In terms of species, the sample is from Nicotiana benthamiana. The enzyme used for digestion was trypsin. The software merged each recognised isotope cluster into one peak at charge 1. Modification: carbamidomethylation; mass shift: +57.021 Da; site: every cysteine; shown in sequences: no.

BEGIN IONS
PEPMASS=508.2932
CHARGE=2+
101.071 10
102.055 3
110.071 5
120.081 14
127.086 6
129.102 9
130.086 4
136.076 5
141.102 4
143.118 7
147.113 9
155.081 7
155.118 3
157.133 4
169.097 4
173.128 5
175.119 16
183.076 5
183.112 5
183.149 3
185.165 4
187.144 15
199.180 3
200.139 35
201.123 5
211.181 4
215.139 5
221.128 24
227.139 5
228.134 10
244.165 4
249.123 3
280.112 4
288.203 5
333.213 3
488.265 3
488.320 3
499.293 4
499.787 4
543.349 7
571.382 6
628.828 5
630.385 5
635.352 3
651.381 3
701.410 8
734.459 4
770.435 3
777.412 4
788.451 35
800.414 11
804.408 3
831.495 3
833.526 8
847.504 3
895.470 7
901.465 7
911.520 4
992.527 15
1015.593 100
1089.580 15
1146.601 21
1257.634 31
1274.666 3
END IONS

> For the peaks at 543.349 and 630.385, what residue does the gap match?
The match is serine (S): gap 87.036, residue mass 87.032.

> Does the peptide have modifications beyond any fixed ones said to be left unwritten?
The answer is no.

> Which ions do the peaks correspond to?
ion	m/z
y1-H2O	129.102
y1-NH3	130.086
y1	147.113
a2	200.139
b2	228.134
y3	333.213
y5	543.349
y6	630.385
y8-H2O	770.435
y8	788.451

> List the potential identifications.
{"NLSASPISVK": "99%"}

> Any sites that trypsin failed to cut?
No.